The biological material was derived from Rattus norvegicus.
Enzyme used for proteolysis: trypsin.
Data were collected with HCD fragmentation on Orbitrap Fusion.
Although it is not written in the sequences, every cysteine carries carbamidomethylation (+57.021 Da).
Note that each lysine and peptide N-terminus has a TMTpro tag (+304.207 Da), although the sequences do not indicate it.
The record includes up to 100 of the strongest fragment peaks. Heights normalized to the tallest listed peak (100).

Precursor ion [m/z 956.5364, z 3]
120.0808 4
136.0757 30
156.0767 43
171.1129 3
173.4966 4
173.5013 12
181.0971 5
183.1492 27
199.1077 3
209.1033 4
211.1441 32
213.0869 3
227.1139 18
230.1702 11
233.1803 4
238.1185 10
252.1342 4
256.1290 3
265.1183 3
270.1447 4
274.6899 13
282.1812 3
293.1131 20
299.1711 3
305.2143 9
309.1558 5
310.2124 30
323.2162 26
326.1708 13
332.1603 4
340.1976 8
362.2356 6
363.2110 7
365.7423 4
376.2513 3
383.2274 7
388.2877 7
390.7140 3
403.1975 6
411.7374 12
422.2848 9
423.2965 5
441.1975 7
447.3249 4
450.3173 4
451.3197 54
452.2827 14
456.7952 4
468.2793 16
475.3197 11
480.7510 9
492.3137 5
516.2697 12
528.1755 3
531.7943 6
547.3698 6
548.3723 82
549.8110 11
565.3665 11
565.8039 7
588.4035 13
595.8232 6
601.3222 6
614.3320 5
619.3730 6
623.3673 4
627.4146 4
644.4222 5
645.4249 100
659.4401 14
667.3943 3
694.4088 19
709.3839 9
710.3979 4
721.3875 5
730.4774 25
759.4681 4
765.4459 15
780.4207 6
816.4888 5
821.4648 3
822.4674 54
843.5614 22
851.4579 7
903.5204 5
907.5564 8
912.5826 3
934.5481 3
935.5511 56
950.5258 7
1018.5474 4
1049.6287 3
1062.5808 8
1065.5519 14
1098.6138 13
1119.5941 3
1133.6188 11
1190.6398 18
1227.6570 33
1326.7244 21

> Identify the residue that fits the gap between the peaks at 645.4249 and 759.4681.
Difference 114.0432, in line with asparagine (N) (residue mass 114.0429).

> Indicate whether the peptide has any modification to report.
No modification to report.

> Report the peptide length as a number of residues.
Length: 21 residues.

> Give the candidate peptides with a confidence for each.
FLEAGIYEVPIVITDSGNPPK
P(correct): 99%

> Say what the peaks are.
120.0808 (imm F) | 136.0757 (imm Y) | 171.1129 (int. GI) | 183.1492 (int. PI-CO) | 211.1441 (int. PI) | 265.1183 (int. YE-CO) | 274.6899 (y2^2) | 293.1131 (int. YE) | 305.2143 (intact tag) | 309.1558 (int. NPP) | 310.2124 (int. VPI) | 323.2162 (y3^2) | 326.1708 (int. EVP) | 423.2965 (int. PIVI) | 451.3197 (y1) | 452.2827 (b1) | 548.3723 (y2) | 565.3665 (b2) | 627.4146 (y3-H2O) | 645.4249 (y3) | 694.4088 (b3) | 759.4681 (y4) | 765.4459 (b4) | 816.4888 (y5) | 822.4674 (b5) | 903.5204 (y6) | 907.5564 (a6) | 935.5511 (b6) | 1018.5474 (y7) | 1098.6138 (b7) | 1119.5941 (y8) | 1227.6570 (b8) | 1326.7244 (b9)

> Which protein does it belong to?
Cadherin-2 (Cdh2, Q9Z1Y3), residues 670 to 690.

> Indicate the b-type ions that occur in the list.
b1, b2, b3, b4, b5, b6, b7, b8 and b9.

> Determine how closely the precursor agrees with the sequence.
Error in ppm: -3.6 (calculated m/z 956.5399).